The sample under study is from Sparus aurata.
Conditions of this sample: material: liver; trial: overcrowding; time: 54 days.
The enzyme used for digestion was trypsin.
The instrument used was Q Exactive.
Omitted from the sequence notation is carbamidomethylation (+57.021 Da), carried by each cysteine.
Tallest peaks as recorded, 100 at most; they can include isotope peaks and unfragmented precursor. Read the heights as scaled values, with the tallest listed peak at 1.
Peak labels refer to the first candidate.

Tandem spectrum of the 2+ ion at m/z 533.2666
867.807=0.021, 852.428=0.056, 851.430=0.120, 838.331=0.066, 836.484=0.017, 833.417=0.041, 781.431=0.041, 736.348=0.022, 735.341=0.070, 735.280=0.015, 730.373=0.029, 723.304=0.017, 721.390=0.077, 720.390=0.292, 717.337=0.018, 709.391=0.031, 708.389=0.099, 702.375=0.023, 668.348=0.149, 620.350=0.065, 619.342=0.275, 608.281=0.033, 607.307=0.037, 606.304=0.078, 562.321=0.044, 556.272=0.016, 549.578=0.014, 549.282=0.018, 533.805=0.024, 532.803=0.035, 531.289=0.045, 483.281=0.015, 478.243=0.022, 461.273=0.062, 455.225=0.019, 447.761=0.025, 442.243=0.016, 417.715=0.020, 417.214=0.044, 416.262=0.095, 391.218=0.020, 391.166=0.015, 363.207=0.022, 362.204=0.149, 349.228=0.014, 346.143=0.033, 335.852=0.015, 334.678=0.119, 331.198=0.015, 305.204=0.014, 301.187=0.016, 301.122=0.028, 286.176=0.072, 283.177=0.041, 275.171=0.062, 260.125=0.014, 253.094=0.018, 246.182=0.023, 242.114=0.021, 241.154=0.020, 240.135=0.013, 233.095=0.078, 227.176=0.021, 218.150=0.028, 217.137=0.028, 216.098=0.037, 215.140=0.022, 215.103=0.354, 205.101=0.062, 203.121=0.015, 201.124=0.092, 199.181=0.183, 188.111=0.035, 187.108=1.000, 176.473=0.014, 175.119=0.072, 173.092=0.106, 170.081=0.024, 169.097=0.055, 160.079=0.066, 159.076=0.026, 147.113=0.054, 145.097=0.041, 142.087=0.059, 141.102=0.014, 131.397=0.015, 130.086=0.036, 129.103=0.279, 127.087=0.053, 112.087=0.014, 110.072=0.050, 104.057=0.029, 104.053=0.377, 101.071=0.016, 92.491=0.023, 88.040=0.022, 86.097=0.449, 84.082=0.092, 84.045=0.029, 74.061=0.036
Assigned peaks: 74.061 is immonium T, 84.082 is immonium K-NH3, 88.040 is a1, 104.053 is immonium M, 129.103 is y1-H2O, 130.086 is y1-NH3, 147.113 is y1, 159.076 is TG internal, 187.108 is a2, 188.111 is a2 iso1, 201.124 is y2-NH3, 205.101 is MT-CO internal, 215.103 is b2, 216.098 is SGA internal, 218.150 is y2, 233.095 is MT internal, 242.114 is TGT-H2O internal, 260.125 is TGT internal, 275.171 is y3, 346.143 is b3, 362.204 is y4, 363.207 is y4 iso1, 391.166 is MTGT internal, 417.214 is y9-H2O(2+), 417.715 is y9-H2O(2+) iso1, 461.273 is y5, 562.321 is y6, 619.342 is y7, 620.350 is y7 iso1, 702.375 is y8-H2O, 720.390 is y8, 721.390 is y8 iso1, 833.417 is y9-H2O, 851.430 is y9, 852.428 is y9 iso1
Best match: DVMTGTVSGAK, probability 0.99
Elemental formula: C43H76N12O17S
Theoretical neutral mass: 1064.5172 Da
Error: +1.3 ppm
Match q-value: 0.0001
Apparently also in the isolation window: TALIHDGLAR (2+, m/z 533.80): 173.092 is b2, 175.119 is y1, 286.176 is b3, 416.262 is y4, 531.289 is y5, 668.348 is y6, 781.431 is y7